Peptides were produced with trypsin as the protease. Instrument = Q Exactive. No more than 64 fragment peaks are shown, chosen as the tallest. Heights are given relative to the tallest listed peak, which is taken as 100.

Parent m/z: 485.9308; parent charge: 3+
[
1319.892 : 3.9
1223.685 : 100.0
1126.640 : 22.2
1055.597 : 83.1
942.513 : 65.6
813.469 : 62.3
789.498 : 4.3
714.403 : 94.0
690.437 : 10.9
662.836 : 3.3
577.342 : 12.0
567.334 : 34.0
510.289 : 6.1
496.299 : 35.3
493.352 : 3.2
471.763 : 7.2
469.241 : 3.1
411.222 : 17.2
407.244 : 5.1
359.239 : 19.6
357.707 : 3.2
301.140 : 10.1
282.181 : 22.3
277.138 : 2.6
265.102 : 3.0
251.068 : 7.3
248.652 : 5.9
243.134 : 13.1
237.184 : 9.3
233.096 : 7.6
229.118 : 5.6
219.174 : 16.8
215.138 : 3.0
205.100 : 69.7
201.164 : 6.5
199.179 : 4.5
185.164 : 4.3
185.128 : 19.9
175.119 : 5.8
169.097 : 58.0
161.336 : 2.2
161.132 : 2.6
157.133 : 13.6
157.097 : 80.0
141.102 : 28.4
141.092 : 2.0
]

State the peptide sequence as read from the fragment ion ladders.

Charge 3+ and m/z 485.9308 put the neutral mass of the precursor at 1454.771 Da.

The y series is read from the C-terminus and starts from water plus a proton (19.018):
y1 175.119: +156.101 = R
y3 359.239: +184.120 = a gap that may be A + L/I (this step gives no order)
y4 496.299: +137.060 = H
y5 567.334: +71.035 = A
y6 714.403: +147.069 = F
y7 813.469: +99.066 = V
y8 942.513: +129.044 = E
y9 1055.597: +113.084 = L/I
y10 1126.640: +71.043 = A
y11 1223.685: +97.045 = P
Taking the last y ion from MH+ leaves 232.09 = a gap that may be M + T (this step gives no order)

From these steps alone: {232.09}PALEVFAH{184.120}R. Each L may be isoleucine.

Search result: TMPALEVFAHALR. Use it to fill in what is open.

TM weighs 232.088, for the gap of 232.09.
AL weighs 184.121, for the gap of 184.120.
Total: 1454.770 Da calculated, 1454.771 Da from the precursor.

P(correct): 99%
Matched peaks:
m/z 141.102: internal-PA-CO
m/z 157.133: internal-AL-CO
m/z 169.097: internal-PA
m/z 175.119: y_1
m/z 185.128: internal-AL
m/z 205.100: a_2
m/z 215.138: internal-LE-CO
m/z 229.118: internal-EV
m/z 233.096: b_2
m/z 243.134: internal-LE
m/z 248.652: y_4++
m/z 282.181: internal-PAL
m/z 357.707: y_6++
m/z 359.239: y_3
m/z 411.222: internal-PALE
m/z 471.763: y_8++
m/z 496.299: y_4
m/z 510.289: internal-PALEV
m/z 567.334: y_5
m/z 714.403: y_6
m/z 813.469: y_7
m/z 942.513: y_8
m/z 1055.597: y_9
m/z 1126.640: y_10
m/z 1223.685: y_11